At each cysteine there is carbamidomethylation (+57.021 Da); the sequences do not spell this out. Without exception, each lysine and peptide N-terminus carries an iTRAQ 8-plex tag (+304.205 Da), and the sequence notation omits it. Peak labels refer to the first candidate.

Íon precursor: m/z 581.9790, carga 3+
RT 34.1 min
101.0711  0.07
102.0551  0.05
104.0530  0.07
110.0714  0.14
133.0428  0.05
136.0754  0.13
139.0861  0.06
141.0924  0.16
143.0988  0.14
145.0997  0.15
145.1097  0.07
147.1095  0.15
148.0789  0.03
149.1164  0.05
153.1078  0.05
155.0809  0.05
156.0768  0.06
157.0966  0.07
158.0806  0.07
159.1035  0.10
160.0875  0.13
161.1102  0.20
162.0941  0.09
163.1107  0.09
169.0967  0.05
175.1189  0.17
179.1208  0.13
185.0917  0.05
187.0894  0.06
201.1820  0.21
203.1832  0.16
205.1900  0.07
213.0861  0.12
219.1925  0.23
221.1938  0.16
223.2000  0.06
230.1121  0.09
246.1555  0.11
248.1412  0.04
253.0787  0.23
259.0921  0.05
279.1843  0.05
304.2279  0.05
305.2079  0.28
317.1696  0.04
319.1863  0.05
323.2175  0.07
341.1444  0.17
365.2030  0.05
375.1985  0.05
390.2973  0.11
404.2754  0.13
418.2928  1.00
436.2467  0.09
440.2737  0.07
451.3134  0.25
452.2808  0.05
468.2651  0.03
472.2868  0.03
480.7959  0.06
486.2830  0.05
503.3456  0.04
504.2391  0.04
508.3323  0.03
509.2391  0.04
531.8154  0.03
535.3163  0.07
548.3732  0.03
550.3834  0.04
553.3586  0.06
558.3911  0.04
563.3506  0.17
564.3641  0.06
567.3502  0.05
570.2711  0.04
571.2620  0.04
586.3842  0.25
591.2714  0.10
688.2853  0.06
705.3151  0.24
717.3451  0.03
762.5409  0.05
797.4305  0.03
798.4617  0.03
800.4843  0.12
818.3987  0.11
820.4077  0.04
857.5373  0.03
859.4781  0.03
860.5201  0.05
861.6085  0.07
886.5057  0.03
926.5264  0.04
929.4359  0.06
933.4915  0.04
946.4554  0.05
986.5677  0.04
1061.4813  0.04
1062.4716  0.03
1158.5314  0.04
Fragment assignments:
418.2928 b1
586.3842 b3
705.3151 y6
175.1189 y1
341.1444 internal PDQ
246.1555 y2
818.3987 y7
390.2973 a1
591.2714 y5
101.0711 immonium Q
929.4359 y8-NH3
688.2853 y6-NH3
946.4554 y8
102.0551 immonium E
375.1985 y3
558.3911 a3
1061.4813 y9
1158.5314 y10
571.2620 y10-NH3++
926.5264 b6
504.2391 y4
798.4617 b5
Top hit: LPAPDQLNSEEAR
Estimated probability: 0.99
Alternatives: none found
Modified residues: only the fixed ones
Elemental formula: C67[13C]7H122N21[15N]O26
Monoisotopic mass: 1742.9106 Da
Error: +2.6 ppm
Intensity explained: 31%
Bond coverage: 11 of 12
Protein: Lysine--tRNA ligase (C7M84_017524, A0A3R7QE51)
Taxon: Penaeus vannamei
Observed mass: 1742.915 Da
Stretches of unproven order: P2-A3

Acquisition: The sample under study is from Penaeus vannamei. Shrimp (Penaeus vannamei) were injected with dsRNA against interferon regulatory factor (PvIRF) or control EGFP dsRNA, then infected with white spot syndrome virus 12 h later. Hepatopancreas was collected 12 h after infection, pooled into three subgroups per group, and profiled by iTRAQ quantitative proteomics. Experimental condition: material: hepatopancreas; treatment: white spot syndrome virus infection; time: 12 h post infection. Proteins were cut into peptides with trypsin. Measurements were performed with Q Exactive HF as the instrument.